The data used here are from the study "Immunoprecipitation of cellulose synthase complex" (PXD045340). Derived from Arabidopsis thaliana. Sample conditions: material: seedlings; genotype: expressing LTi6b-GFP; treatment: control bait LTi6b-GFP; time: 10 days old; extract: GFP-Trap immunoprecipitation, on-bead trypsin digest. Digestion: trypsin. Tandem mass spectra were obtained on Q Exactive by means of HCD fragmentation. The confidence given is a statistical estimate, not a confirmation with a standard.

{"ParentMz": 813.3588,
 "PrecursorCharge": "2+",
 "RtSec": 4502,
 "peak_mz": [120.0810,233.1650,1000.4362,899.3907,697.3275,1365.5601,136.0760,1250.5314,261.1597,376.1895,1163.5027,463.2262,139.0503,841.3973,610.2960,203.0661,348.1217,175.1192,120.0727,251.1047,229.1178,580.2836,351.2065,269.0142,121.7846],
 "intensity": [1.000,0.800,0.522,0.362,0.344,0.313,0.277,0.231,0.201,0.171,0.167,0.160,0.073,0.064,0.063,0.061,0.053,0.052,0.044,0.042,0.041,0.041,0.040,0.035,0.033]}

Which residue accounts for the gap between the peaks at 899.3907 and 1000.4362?
The two peaks differ by 101.0455; this matches threonine (T), residue mass 101.0477.

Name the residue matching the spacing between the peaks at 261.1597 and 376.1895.
For a gap of 115.0298, the match is aspartate (D), with residue mass 115.0269.

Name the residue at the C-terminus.
Arginine, i.e. R.

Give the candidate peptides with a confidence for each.
FLDSYTSDSFSSGGR (prob. 99%)

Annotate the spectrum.
y(1): 175.1192
y(6): 610.2960
y(7): 697.3275
y(9): 899.3907
y(10): 1000.4362
y(13): 1365.5601
b(2): 261.1597
b(3): 376.1895
b(4): 463.2262
b(10): 1163.5027
b(11): 1250.5314
a(2): 233.1650
int DS: 203.0661
int LD: 229.1178
int SY: 251.1047
imm(F): 120.0810
imm(Y): 136.0760

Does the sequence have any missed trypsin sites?
The peptide contains none.

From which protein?
MATH domain-containing protein (At1g58270, A0A654EPE4), residues 265 to 279 (other genes whose proteins hold it: 1).